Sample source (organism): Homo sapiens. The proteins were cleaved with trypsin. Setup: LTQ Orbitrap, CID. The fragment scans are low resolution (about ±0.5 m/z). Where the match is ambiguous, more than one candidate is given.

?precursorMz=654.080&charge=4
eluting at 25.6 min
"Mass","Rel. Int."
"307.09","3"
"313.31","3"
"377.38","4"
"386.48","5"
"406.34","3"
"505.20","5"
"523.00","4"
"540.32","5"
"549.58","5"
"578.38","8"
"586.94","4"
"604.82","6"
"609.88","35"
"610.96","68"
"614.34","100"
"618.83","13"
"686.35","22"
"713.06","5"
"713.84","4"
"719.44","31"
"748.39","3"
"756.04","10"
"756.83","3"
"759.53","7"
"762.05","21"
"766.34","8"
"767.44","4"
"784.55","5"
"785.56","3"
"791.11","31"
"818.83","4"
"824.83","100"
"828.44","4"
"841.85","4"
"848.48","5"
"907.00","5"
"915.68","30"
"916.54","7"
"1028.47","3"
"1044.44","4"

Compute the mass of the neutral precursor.
The value is 2612.291 Da, the product of (m/z − 1.00728) and 4.

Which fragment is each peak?
y2	307.09
y3	406.34
y4	505.20
y9	1044.44
y10++	586.94
y13++	759.53
y15+++	578.38
y16++	915.68
y16+++	610.96
y18++	1028.47
y18+++	686.35
y19+++	719.44
y20+++	762.05
y21+++	791.11
y22+++	824.83
b8	784.55
b6-H2O	540.32

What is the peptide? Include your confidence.
#1 AATSQVLLPSKDVMQGTDEHVVC(cam)K, 99%

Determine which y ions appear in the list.
y2, y3, y4, y9, y10, y13, y15, y16, y18, y19, y20, y21 and y22.

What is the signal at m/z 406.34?
m/z 406.34 is labelled y3, which refers to the last 3 residues (VCK), charge 1+.

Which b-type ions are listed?
b8.